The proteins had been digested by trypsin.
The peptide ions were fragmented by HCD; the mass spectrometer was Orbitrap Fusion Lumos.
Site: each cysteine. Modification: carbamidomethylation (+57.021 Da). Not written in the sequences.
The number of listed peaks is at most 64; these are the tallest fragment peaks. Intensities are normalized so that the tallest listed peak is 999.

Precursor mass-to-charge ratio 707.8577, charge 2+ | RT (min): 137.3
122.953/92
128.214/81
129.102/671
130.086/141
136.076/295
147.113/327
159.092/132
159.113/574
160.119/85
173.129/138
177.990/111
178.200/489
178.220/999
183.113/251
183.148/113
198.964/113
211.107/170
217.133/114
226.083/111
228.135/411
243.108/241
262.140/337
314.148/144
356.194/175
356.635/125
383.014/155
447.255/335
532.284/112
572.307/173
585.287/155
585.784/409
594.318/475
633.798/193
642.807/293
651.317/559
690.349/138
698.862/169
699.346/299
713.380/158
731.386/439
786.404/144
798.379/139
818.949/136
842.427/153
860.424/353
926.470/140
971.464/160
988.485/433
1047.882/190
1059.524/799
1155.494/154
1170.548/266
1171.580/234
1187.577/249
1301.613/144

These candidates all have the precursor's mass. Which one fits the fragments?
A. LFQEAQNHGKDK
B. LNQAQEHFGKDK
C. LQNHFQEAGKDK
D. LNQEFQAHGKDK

It's B: LNQAQEHFGKDK.

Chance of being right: 0.99
Assignments:
  147.113 y1
  262.140 y2
  447.255 y4
  594.318 y5
  731.386 y6
  860.424 y7
  988.485 y8
  1059.524 y9
  1187.577 y10
  1301.613 y11
  651.317 y11^2
  228.135 b2
  356.194 b3
  129.102 y1-18
  130.086 y1-17
  713.380 y6-18
  842.427 y7-18
  971.464 y8-17
  1170.548 y10-17
  585.287 y10-18^2
  585.784 y10-17^2
  642.807 y11-17^2
  211.107 b2-17
  698.862 precursor-18^2
  699.346 precursor-17^2
  243.108 int(NQ)
  314.148 int(NQA)